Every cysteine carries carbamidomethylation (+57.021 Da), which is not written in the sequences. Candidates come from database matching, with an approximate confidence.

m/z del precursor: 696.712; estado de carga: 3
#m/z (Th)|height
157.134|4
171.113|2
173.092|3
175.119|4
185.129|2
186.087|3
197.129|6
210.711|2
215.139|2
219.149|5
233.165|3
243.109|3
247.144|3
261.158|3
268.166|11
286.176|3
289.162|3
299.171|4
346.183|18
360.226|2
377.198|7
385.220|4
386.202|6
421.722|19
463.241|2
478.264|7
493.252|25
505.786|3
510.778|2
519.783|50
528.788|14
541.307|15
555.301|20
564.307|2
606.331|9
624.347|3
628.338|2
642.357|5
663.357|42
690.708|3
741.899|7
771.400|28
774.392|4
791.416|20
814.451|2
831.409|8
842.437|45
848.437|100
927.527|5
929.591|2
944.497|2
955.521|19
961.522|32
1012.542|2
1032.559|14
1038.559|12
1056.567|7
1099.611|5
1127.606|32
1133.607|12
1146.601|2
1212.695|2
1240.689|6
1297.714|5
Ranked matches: {"RLDGVTEALTALGQGLFGGGR": "99%"}
Mods: none
Calculated monoisotopic mass: 2087.1124 Da
Intensity explained: 96%
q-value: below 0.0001
Protein: Dihydrolipoyllysine-residue acetyltransferase component of acetoin cleaving system (acoC, P27747)
Location: 285-305
Organism: Cupriavidus necator
Annotated peaks: {"y(9)": 848.437, "b(10)-18^2": 519.783, "b(8)": 842.437, "y(7)": 663.357, "b(11)": 1127.606, "y(10)": 961.522, "b(7)": 771.400, "y(5)": 493.252, "y(8)": 791.416, "b(11)-18^2": 555.301, "b(8)^2": 421.722, "b(9)": 955.521, "y(4)": 346.183, "b(5)": 541.307, "b(10)^2": 528.788, "y(11)": 1032.559, "y(12)": 1133.607, "b(10)-18": 1038.559, "internal-ALT-18": 268.166, "y(6)": 606.331, "y(9)-17": 831.409, "b(7)-18^2": 377.198, "b(15)^2": 741.899, "b(9)^2": 478.264, "b(10)": 1056.567, "b(12)": 1240.689, "internal-LT-18": 197.129, "b(7)^2": 386.202, "b(6)": 642.357, "a(11)": 1099.611, "b(13)": 1297.714, "a(9)": 927.527, "y(8)-17": 774.392, "y(1)": 175.119, "b(3)": 385.220, "internal-AL-28": 157.134, "internal-LGQ": 299.171, "y(3)": 289.162, "internal-GQ": 186.087, "internal-TA": 173.092, "internal-LF": 261.158, "b(6)-18": 624.347, "internal-ALT": 286.176, "precursor-18^3": 690.708, "internal-GQG": 243.109, "internal-LF-28": 233.165, "internal-LG": 171.113, "y(10)-17": 944.497, "internal-AL": 185.129, "b(11)^2": 564.307, "internal-LT": 215.139, "a(12)": 1212.695}

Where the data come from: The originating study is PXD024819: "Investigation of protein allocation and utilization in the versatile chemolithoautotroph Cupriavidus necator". Taxonomy: Cupriavidus necator H16. Sample details: strain: H16 (DSM 428); genome: GCA_000009285.2; material: whole cells; setting: chemostat steady state; medium: minimal medium, ammonium limitation (fructose carbon source); dilution rate: 0.25 per hour. Peptides were generated by digestion with trypsin. Instrument = Q Exactive HF; fragmentation = HCD.